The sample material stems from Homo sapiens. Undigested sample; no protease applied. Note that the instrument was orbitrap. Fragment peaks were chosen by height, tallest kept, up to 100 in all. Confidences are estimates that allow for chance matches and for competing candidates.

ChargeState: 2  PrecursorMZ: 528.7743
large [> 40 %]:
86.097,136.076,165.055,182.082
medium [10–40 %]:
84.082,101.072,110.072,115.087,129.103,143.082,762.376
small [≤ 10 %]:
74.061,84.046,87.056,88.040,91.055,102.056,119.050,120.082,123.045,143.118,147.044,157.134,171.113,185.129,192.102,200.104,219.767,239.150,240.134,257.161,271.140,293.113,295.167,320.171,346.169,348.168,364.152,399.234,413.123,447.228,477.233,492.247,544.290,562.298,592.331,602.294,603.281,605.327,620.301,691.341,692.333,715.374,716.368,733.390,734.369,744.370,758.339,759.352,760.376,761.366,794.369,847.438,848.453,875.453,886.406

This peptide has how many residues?
Residues: 9.

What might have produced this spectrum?
1. AAQKYEALY [99%]

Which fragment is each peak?
m/z 84.046: Imm-E-H2O
m/z 84.082: Imm-K-NH3
m/z 86.097: Imm-L/I
m/z 101.072: Imm-Q
m/z 102.056: Imm-E
m/z 115.087: a2
m/z 136.076: Imm-Y
m/z 143.082: b2
m/z 157.134: internal AL-CO
m/z 182.082: y1
m/z 185.129: internal AL
m/z 200.104: internal AQ
m/z 257.161: internal QK
m/z 271.140: b3
m/z 293.113: internal YE
m/z 295.167: y2
m/z 346.169: b6++
m/z 364.152: internal YEA
m/z 399.234: b4
m/z 477.233: y4-H2O
m/z 492.247: internal KYEA
m/z 544.290: b5-H2O
m/z 562.298: b5
m/z 691.341: b6
m/z 744.370: b7-H2O
m/z 762.376: b7
m/z 875.453: b8

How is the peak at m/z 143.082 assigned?
For m/z 143.082, the assignment is b2: the first 2 residues (AA), charge 1+.

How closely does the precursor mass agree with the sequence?
Taking 528.7717 as the calculated m/z, the error equals +5.0 ppm.

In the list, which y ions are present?
y1 and y2.

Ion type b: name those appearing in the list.
b2, b3, b4, b5, b6, b7 and b8.